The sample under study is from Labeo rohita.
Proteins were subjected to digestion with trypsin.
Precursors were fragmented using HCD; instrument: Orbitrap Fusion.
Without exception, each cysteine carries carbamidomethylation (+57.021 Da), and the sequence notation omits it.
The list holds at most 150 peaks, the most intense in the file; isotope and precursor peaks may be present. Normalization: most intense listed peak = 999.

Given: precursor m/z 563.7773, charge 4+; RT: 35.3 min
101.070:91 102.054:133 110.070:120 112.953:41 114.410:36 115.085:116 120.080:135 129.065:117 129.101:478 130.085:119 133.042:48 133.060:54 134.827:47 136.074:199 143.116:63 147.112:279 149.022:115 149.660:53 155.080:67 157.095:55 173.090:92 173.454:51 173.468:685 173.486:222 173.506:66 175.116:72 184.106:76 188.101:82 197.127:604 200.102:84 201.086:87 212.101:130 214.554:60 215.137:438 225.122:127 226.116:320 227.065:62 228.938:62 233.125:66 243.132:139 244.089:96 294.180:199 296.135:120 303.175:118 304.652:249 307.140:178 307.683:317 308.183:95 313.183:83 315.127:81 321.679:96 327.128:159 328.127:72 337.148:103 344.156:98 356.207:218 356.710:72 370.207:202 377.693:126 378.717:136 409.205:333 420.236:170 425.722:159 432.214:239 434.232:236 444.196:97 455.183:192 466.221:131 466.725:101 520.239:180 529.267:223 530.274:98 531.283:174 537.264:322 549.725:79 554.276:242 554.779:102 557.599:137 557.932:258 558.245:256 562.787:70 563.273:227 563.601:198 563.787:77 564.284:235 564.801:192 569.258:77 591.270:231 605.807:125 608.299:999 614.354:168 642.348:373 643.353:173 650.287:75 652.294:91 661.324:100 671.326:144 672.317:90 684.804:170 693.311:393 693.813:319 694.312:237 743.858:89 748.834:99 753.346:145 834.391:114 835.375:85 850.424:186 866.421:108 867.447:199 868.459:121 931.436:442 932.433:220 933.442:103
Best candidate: RKDELPQPNDQPYINHCK - confident, 99%
Elemental formula: C96H150N30O31S
Precursor error: -0.1 ppm
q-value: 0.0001
Order taken from the database: R1-E4, P8-Q11
Peaks accounted for: imm(Q) = 101.070 | imm(E) = 102.054 | imm(H) = 110.070 | y1-H2O = 129.101 | y1-NH3 = 130.085 | imm(C(cam)) = 133.042 | imm(Y) = 136.074 | y1 = 147.112 | y2 = 307.140 | b5++ = 321.679 | internal PND = 327.128 | b6++ = 370.207 | b7-NH3++ = 425.722 | b7++ = 434.232 | y3 = 444.196 | internal QPND = 455.183 | y7++ = 466.221 | y7++ 13C = 466.725 | b4 = 529.267 | b4 13C = 530.274 | y4 = 558.245 | a5 = 614.354 | b5 = 642.348 | b5 13C = 643.353 | b11++ = 661.324 | y5 = 671.326 | y11-NH3++ = 684.804 | y11++ = 693.311 | y11++ 13C = 693.813 | y11++ 13C2 = 694.312 | y12-NH3++ = 748.834 | y6 = 834.391 | b7-NH3 = 850.424 | b7 = 867.447 | y7 = 931.436 | y7 13C = 932.433 | y7 13C2 = 933.442